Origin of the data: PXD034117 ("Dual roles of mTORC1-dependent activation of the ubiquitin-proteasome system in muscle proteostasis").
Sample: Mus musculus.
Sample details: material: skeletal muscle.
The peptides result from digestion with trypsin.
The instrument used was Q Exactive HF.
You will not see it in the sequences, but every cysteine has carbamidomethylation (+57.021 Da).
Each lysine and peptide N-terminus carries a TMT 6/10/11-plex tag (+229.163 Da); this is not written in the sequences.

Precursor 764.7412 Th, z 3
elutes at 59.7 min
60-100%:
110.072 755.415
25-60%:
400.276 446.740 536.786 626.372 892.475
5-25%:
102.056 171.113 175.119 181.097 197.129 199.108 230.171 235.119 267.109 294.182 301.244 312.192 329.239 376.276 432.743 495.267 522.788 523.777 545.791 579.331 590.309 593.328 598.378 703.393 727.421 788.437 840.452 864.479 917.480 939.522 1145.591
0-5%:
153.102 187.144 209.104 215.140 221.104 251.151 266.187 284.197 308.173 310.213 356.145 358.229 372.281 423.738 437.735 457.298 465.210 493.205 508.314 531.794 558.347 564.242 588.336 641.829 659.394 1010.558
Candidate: AGVTTEEIDHAVHLACIAR
Confidence in the match: confident
Error: +5.3 ppm | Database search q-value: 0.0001 | Protein: Methionine aminopeptidase 1 (Metap1, Q8BP48) | Residues: 159-177 | Species: Mus musculus
Labelled peaks:
ion	m/z
imm H	110.072
intact tag	230.171
b9	1145.591
y7	840.452
b7	917.480
imm E	102.056
b6	788.437
y1	175.119
y8	939.522
y6	703.393
y5	590.309
b3	457.298
y9	1010.558
b4	558.347
b5	659.394
b10++	641.829
b2	358.229
int(HAV)	308.173